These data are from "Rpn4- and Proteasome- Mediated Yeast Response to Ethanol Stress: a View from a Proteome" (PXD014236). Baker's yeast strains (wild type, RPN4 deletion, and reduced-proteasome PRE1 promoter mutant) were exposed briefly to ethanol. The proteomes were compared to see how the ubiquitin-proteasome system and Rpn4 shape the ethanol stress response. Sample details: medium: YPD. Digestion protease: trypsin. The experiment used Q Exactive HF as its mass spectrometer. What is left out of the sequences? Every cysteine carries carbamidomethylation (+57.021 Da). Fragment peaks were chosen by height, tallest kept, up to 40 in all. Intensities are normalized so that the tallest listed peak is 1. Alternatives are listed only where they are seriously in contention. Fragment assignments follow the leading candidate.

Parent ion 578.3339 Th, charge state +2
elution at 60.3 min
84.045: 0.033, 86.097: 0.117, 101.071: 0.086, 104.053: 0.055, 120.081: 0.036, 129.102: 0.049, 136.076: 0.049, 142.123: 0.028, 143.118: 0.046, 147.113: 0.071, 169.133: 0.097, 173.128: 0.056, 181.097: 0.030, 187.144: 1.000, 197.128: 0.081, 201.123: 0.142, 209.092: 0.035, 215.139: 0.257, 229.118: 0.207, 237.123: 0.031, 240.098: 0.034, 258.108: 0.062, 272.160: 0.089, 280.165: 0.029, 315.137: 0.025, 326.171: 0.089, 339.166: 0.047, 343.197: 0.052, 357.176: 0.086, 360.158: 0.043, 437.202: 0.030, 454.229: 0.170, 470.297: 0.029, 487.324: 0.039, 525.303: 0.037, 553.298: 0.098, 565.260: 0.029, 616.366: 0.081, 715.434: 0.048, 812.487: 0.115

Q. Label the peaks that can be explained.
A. y1 at 147.113, y4 at 487.324, y5 at 616.366, y6 at 715.434, y7 at 812.487, b2 at 215.139, y1-H2O at 129.102, y4-NH3 at 470.297, b2-H2O at 197.128, b3-H2O at 326.171, a2 at 187.144, int VE-CO at 201.123, int VE at 229.118, int EQ-H2O at 240.098, int EQ at 258.108, int VEQ-H2O at 339.166, int VEQ at 357.176, int PVEQ at 454.229, int PVEQV at 553.298, Imm-E-H2O at 84.045, Imm-L/I at 86.097, Imm-Q at 101.071

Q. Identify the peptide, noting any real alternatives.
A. TLEPVEQVLK
Estimated probability: 99%

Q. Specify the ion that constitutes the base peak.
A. That peak, m/z 187.144, is a2: the first 2 residues (TL), charge 1+, minus CO.

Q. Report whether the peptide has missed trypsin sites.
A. No missed sites.